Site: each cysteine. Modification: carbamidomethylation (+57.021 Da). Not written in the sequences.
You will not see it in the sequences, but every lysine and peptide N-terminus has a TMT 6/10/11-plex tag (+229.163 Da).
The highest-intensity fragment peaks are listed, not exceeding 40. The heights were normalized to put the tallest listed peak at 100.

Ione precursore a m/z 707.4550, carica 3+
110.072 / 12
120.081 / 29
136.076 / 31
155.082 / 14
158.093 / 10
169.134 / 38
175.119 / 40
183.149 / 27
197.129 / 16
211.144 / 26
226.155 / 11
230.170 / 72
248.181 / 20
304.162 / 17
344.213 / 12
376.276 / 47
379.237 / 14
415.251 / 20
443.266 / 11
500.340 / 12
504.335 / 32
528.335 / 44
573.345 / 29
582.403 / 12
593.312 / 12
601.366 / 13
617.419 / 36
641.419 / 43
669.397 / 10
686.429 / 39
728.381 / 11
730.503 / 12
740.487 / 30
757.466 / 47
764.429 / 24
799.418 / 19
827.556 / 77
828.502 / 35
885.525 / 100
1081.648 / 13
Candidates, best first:
* ETLIAAGPVVLPLLQK (near certain)
Precursor mass error: +2.2 ppm | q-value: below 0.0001 | Protein: 1-deoxy-D-xylulose 5-phosphate reductoisomerase (dxr, Q31N26) | Observed mass: 2119.343 Da
Fragment ions: b7+ = 885.525; y5+ = 827.556; tag ion = 230.170; y1+ = 376.276; b5+ = 757.466; b4+ = 686.429; internal PV-CO = 169.134; y3+ = 617.419; b6+ = 828.502; y2+ = 504.335; b3+ = 573.345; internal LP-CO = 183.149; internal LP = 211.144; internal PV = 197.129; internal GP = 155.082; b9+ = 1081.648; y4+ = 730.503

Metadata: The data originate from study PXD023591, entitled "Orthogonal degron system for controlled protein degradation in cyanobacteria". Sample origin: Synechococcus elongatus PCC 7942 = FACHB-805. Experimental condition: strain: PCC 7942; method: TMT labelling, nanoLC-MS/MS Q Exactive HF-X, HCD DDA; mixed conditions: uninduced, 2 h induced, 4 h induced degron system (3 replicates each). Protein cleavage by trypsin.